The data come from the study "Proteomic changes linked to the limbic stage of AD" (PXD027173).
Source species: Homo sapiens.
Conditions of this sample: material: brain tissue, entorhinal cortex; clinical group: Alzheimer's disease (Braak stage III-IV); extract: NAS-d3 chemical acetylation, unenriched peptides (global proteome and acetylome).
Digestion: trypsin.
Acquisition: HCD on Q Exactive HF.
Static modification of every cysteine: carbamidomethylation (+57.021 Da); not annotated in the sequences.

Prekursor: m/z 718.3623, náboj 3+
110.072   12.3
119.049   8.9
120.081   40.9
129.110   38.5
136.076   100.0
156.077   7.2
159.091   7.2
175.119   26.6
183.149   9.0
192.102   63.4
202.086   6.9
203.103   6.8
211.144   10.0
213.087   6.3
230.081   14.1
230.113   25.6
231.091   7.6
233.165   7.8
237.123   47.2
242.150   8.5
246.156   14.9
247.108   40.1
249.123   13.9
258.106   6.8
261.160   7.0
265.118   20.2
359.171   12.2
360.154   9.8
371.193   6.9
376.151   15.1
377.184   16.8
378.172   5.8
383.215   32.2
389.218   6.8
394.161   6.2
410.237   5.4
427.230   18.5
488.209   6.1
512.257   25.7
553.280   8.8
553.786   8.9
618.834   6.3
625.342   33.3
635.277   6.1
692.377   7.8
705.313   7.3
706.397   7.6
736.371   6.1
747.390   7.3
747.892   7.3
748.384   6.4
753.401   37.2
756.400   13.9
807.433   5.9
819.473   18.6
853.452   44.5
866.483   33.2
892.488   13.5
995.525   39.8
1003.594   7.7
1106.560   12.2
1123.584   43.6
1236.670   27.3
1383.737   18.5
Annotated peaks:
* 110.072 = imm H
* 120.081 = imm F
* 136.076 = imm Y
* 175.119 = y1
* 230.113 = int TQ
* 233.165 = int FL-CO
* 237.123 = a2
* 242.150 = int LQ
* 246.156 = y2
* 247.108 = b2-H2O
* 249.123 = int FT
* 258.106 = int QE
* 261.160 = int FL
* 265.118 = b2
* 359.171 = int FTQ-H2O
* 371.193 = int LQE
* 376.151 = b3-H2O
* 377.184 = int FTQ
* 383.215 = y3
* 389.218 = int QFL
* 394.161 = b3
* 512.257 = y4
* 553.786 = y9-NH3²⁺
* 618.834 = y10²⁺
* 625.342 = y5
* 692.377 = y11²⁺
* 736.371 = y6-NH3
* 747.390 = y12-H2O²⁺
* 747.892 = y12-NH3²⁺
* 753.401 = y6
* 756.400 = y12²⁺
* 866.483 = y7
* 995.525 = y8
* 1106.560 = y9-NH3
* 1123.584 = y9
* 1236.670 = y10
* 1383.737 = y11
Proposed sequence: YTEFTQFLQELQLEHAR
Match confidence: almost certain, 99%
Modified residues: none | Calculated mass: 2152.0589 Da | Intensity explained: 69% | Bond coverage: 14 of 16 | Source protein: Electrogenic aspartate/glutamate antiporter SLC25A12, mitochondrial (SLC25A12, O75746) | Position in protein: 147-163 | Protein's organism: Homo sapiens | Cleavage: one end was not made by the enzyme | Residues the ladder does not order: Y1-T2, F4-T5